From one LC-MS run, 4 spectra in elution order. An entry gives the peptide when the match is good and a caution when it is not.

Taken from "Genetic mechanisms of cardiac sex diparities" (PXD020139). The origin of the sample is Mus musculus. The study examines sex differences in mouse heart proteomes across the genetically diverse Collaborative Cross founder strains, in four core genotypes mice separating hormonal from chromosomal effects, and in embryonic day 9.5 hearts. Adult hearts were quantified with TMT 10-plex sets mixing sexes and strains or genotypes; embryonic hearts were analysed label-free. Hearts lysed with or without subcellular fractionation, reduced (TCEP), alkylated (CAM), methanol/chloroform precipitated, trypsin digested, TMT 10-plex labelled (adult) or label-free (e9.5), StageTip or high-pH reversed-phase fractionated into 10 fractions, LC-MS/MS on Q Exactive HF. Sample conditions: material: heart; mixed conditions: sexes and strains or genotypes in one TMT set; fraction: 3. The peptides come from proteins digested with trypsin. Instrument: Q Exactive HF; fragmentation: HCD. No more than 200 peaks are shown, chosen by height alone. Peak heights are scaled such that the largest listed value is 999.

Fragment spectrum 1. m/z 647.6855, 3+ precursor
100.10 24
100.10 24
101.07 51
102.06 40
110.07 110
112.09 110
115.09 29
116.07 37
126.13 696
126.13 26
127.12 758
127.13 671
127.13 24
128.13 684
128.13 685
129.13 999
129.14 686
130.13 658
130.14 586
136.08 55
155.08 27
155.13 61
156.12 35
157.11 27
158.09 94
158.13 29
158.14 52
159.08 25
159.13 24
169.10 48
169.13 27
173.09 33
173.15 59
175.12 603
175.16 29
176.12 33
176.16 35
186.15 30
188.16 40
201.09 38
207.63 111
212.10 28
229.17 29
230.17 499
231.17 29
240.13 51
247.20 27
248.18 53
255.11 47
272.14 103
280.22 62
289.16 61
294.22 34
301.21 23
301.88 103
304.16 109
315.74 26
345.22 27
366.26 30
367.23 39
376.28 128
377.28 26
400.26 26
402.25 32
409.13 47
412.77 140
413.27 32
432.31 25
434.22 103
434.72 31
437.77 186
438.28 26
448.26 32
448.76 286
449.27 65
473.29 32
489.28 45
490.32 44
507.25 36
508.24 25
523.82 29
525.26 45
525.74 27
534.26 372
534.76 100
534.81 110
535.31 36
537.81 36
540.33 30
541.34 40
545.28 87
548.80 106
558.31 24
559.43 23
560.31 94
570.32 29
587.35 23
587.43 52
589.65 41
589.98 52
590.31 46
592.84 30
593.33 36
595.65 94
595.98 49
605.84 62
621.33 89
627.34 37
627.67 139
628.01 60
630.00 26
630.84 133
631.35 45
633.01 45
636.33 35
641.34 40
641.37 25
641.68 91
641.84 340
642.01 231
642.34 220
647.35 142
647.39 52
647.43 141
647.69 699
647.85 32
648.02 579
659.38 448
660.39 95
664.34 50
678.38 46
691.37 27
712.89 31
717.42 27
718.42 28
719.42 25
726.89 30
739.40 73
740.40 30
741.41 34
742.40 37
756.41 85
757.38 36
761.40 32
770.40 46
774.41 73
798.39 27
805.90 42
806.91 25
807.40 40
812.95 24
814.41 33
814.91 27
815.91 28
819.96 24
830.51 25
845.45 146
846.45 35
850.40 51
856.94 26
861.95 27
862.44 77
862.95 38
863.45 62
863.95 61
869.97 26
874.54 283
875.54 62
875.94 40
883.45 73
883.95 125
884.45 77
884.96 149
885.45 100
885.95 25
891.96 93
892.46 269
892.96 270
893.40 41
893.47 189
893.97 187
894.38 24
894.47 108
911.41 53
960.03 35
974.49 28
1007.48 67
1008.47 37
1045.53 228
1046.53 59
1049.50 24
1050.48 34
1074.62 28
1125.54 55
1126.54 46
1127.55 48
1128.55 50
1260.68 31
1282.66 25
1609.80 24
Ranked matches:
1) [TMT6plex]-K[TMT6plex]ATDAEADVASLNR plus a sodium ion in place of a proton (+21.982 Da), site not determined | probable
Explained peaks: 102.06: imm. E, 112.09: imm. R-NH3, 126.13: tag reporter, 126.13: tag reporter, 127.12: tag reporter, 127.13: tag reporter, 127.13: tag reporter, 128.13: tag reporter, 128.13: tag reporter, 129.13: tag reporter, 129.14: tag reporter, 130.13: tag reporter, 130.14: tag reporter, 157.11: y1-H2O, 158.09: y1-NH3, 175.12: y1, 176.12: y1 M+1, 230.17: whole tag, 231.17: whole tag M+1, 272.14: y2-NH3, 289.16: y2, 294.22: b1(2+), 402.25: y3, 409.13: int AEAD[Cation:Na], 434.22: y8(2+), 434.72: y8(2+) M+1, 437.77: b4(2+), 438.28: b4(2+) M+1, 473.29: b5(2+), 489.28: y4, 525.74: y10-NH3(2+), 534.26: y10(2+), 534.76: y10(2+) M+1, 537.81: b6(2+), 559.43: a1, 560.31: y5, 587.43: b1, 641.37: y6-H2O, 641.68: parent-H2O(3+), 641.84: b8(2+), 642.01: parent-NH3(3+), 642.34: parent-NH3(3+) M+1, 647.69: parent(3+), 648.02: parent(3+) M+1, 659.38: y6, 660.39: y6 M+1, 691.37: b9(2+), 726.89: b10(2+), 761.40: b11-H2O(2+), 770.40: b11(2+), 850.40: y8-NH3, 874.54: b4, 875.54: b4 M+1, 1049.50: y10-H2O, 1050.48: y10-NH3, 1074.62: b6, 1282.66: b8

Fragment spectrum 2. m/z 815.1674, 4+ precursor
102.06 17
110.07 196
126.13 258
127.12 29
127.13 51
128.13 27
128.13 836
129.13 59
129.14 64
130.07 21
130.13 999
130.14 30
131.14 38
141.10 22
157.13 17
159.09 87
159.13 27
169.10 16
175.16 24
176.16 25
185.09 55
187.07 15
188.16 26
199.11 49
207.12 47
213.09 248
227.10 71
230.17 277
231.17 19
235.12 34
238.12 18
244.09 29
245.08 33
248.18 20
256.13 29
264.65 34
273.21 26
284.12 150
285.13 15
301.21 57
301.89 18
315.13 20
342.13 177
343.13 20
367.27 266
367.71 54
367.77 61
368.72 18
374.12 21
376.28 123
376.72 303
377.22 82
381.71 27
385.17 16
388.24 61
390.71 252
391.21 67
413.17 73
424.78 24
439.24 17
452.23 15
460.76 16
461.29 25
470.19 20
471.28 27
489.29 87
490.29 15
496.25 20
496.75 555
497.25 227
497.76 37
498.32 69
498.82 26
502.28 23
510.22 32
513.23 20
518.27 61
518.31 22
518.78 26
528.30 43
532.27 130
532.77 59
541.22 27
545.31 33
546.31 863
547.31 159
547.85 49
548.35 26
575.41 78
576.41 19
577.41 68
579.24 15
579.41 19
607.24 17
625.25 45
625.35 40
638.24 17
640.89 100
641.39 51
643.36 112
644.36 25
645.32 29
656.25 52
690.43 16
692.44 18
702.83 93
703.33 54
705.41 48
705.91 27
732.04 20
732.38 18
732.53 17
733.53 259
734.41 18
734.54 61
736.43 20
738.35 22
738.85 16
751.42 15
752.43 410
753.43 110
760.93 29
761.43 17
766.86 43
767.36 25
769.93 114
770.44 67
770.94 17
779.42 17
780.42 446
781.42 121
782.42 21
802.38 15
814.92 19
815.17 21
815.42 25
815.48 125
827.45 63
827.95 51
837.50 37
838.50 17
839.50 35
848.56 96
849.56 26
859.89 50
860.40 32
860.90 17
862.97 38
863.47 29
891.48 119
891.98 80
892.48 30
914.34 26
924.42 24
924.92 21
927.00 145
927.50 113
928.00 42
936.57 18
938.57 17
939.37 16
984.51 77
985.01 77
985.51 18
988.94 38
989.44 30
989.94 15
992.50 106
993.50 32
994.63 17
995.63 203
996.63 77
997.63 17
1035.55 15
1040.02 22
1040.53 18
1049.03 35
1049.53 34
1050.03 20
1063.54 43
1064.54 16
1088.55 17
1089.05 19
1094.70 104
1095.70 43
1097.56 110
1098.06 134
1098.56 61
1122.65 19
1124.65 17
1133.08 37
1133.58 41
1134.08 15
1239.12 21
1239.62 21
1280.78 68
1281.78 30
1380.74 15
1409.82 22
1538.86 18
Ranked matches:
1) [TMT6plex]-ASTGPHPDAPEDAGADEEWVFDK[TMT6plex]K[TMT6plex] picked at isotope +1 | confident
Mods: a TMT 6/10/11-plex tag on the N-terminus, a TMT 6/10/11-plex tag on K23 and a TMT 6/10/11-plex tag on K24
Protein's organism: Mus musculus
Explained peaks: 102.06: imm. E, 110.07: imm. H, 126.13: tag reporter, 127.12: tag reporter, 127.13: tag reporter, 128.13: tag reporter, 128.13: tag reporter, 129.13: tag reporter, 129.14: tag reporter, 130.13: tag reporter, 130.14: tag reporter, 131.14: tag reporter, 141.10: int AP-CO, 159.09: imm. W, 169.10: int AP, 185.09: int PD-CO, 187.07: int DA, 199.11: int PE-CO, 207.12: int PH-CO, 213.09: int PD, 227.10: int PE, 230.17: whole tag, 231.17: whole tag M+1, 235.12: int PH, 238.12: int TGP-H2O, 244.09: int DAG, 245.08: int ED, 256.13: int TGP, 273.21: a1, 284.12: int PDA, 285.13: int PDA M+1, 301.21: b1, 315.13: int DAGA, 342.13: int PED, 343.13: int PED M+1, 367.27: y2(2+), 367.77: y2(2+) M+1, 374.12: int DEE, 376.28: y1, 381.71: b6-H2O(2+), 388.24: b2, 390.71: b6(2+), 391.21: b6(2+) M+1, 413.17: int DAPE, 424.78: y3(2+), 439.24: b7(2+), 461.29: a3, 470.19: int PEDAG, 471.28: b3-H2O, 489.29: b3, 490.29: b3 M+1, 496.75: b8(2+), 497.25: b8(2+) M+1, 497.76: b8(2+) M+2, 498.32: y4(2+), 498.82: y4(2+) M+1, 510.22: int PDAPE, 518.31: a4, 528.30: b4-H2O, 532.27: b9(2+), 532.77: b9(2+) M+1, 541.22: int PEDAGA, 546.31: b4, 547.31: b4 M+1, 547.85: y5(2+), 548.35: y5(2+) M+1, 625.25: int PDAPED, 625.35: b5-H2O, 640.89: y6(2+), 641.39: y6(2+) M+1, 643.36: b5, 644.36: b5 M+1, 645.32: b11(2+), 702.83: b12(2+), 703.33: b12(2+) M+1, 705.41: y7(2+), 705.91: y7(2+) M+1, 732.04: y15(3+), 732.38: y15(3+) M+1, 733.53: y2, 734.54: y2 M+1, 738.35: b13(2+), 738.85: b13(2+) M+1, 752.43: a6, 753.43: a6 M+1, 760.93: y8-H2O(2+), 761.43: y8-H2O(2+) M+1, 766.86: b14(2+), 767.36: b14(2+) M+1, 769.93: y8(2+), 770.44: y8(2+) M+1, 770.94: y8(2+) M+2, 780.42: b6, 781.42: b6 M+1, 782.42: b6 M+2, 802.38: b15(2+), 814.92: parent(4+), 815.17: parent(4+) M+1, 815.42: parent(4+) M+2, 827.45: y9(2+), 827.95: y9(2+) M+1, 848.56: y3, 849.56: y3 M+1, 859.89: b16(2+), 860.40: b16(2+) M+1, 860.90: b16(2+) M+2, 862.97: y10(2+), 863.47: y10(2+) M+1, 891.48: y11(2+), 891.98: y11(2+) M+1, 892.48: y11(2+) M+2, 924.42: b17(2+), 924.92: b17(2+) M+1, 927.00: y12(2+), 927.50: y12(2+) M+1, 928.00: y12(2+) M+2, 984.51: y13(2+), 985.01: y13(2+) M+1, 985.51: y13(2+) M+2, 988.94: b18(2+), 989.44: b18(2+) M+1, 989.94: b18(2+) M+2, 992.50: b8, 993.50: b8 M+1, 995.63: y4, 996.63: y4 M+1, 997.63: y4 M+2, 1035.55: a9, 1040.02: y14-H2O(2+), 1040.53: y14-H2O(2+) M+1, 1049.03: y14(2+), 1049.53: y14(2+) M+1, 1050.03: y14(2+) M+2, 1063.54: b9, 1064.54: b9 M+1, 1088.55: y15-H2O(2+), 1089.05: y15-H2O(2+) M+1, 1094.70: y5, 1095.70: y5 M+1, 1097.56: y15(2+), 1098.06: y15(2+) M+1, 1098.56: y15(2+) M+2, 1133.08: y16(2+), 1133.58: y16(2+) M+1, 1134.08: y16(2+) M+2, 1239.12: y18(2+), 1239.62: y18(2+) M+1, 1280.78: y6, 1281.78: y6 M+1, 1409.82: y7, 1538.86: y8

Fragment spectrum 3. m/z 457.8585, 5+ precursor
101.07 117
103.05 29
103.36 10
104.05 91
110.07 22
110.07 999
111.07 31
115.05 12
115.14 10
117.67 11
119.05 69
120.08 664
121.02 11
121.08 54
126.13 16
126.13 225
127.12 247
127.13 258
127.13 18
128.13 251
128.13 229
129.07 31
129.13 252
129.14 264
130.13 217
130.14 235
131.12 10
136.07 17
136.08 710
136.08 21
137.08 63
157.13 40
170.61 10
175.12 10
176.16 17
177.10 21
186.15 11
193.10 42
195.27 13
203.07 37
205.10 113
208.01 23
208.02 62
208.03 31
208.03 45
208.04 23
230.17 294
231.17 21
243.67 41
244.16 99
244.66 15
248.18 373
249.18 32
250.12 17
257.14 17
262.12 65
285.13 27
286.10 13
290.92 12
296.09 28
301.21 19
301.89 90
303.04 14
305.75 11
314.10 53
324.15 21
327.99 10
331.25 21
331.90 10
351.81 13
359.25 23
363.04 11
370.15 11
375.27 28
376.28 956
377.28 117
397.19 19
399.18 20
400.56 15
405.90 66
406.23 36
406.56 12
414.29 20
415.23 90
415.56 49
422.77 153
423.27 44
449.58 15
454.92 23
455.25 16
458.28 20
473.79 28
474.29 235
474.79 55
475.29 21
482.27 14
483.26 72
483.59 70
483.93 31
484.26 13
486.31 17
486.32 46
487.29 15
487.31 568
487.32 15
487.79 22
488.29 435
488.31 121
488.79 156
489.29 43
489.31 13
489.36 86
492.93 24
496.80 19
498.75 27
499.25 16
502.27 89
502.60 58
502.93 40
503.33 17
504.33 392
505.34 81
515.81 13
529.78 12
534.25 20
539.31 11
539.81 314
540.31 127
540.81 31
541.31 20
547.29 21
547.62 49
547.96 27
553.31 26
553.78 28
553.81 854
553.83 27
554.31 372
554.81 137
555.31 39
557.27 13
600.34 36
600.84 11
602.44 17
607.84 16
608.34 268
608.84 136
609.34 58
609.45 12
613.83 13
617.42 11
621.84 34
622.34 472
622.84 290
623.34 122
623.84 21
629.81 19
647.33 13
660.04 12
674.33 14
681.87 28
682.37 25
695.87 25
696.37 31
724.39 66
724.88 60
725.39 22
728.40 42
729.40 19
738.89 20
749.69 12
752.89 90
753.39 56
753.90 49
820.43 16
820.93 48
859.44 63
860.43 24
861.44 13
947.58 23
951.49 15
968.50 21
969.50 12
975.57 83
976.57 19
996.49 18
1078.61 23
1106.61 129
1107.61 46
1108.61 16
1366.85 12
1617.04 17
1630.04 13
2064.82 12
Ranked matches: no reliable match

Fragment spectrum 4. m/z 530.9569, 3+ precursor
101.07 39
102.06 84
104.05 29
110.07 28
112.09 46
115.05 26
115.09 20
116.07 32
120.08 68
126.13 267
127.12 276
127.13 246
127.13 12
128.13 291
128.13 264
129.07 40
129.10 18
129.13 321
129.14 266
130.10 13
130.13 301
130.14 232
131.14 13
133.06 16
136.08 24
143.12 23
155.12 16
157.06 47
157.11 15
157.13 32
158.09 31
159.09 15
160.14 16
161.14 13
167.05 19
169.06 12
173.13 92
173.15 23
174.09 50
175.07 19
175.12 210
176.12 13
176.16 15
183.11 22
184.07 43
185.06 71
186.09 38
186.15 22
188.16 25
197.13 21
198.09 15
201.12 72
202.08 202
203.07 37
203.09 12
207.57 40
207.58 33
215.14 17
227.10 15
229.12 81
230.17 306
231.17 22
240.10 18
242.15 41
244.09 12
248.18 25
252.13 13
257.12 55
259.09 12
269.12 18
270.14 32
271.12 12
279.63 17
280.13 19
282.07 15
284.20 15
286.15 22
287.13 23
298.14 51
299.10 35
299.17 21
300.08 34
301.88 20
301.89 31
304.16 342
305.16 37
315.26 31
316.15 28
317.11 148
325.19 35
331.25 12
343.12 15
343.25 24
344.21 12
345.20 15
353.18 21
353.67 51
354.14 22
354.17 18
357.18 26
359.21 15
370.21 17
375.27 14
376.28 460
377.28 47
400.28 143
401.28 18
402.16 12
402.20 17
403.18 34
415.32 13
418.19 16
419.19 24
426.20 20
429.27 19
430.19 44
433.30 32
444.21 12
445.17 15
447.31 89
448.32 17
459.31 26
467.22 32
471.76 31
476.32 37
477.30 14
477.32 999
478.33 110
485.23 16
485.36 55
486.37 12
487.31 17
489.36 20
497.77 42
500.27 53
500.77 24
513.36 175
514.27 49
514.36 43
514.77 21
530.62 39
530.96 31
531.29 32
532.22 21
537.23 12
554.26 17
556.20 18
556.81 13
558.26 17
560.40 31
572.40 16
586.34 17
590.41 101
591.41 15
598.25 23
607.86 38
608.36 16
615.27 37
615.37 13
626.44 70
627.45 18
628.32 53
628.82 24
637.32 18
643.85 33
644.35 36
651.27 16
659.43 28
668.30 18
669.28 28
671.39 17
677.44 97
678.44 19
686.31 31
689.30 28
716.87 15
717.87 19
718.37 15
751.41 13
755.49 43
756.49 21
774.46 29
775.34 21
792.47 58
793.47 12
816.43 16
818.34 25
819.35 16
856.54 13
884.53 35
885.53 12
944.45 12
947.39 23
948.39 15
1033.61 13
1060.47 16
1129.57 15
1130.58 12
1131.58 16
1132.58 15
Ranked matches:
1) NSDIQGALDSITK[TMT6plex] | confident
Mods: a TMT 6/10/11-plex tag on K13
Precursor mass error: +1.6 ppm
Protein's organism: Mus musculus
Explained peaks: 101.07: imm. Q, 126.13: tag reporter, 127.12: tag reporter, 127.13: tag reporter, 127.13: tag reporter, 128.13: tag reporter, 128.13: tag reporter, 129.13: tag reporter, 129.14: tag reporter, 130.13: tag reporter, 130.14: tag reporter, 131.14: tag reporter, 174.09: a2, 184.07: b2-H2O, 185.06: b2-NH3, 202.08: b2, 203.09: b2 M+1, 230.17: whole tag, 231.17: whole tag M+1, 242.15: int GAL, 257.12: int QGA, 298.14: int SDI-H2O, 299.10: b3-H2O, 299.17: int IQG, 300.08: b3-NH3, 316.15: int SDI, 317.11: b3, 357.18: int DIQ, 370.21: int IQGA, 376.28: y1, 377.28: y1 M+1, 402.20: a4, 430.19: b4, 444.21: int SDIQ, 459.31: y2-H2O, 477.32: y2, 478.33: y2 M+1, 530.96: parent(3+), 531.29: parent(3+) M+1, 572.40: y3-H2O, 590.41: y3, 591.41: y3 M+1, 598.25: b6-NH3, 615.27: b6, 659.43: y4-H2O, 668.30: b7-H2O, 669.28: b7-NH3, 677.44: y4, 678.44: y4 M+1, 686.31: b7, 774.46: y5-H2O, 792.47: y5, 793.47: y5 M+1, 1033.61: y8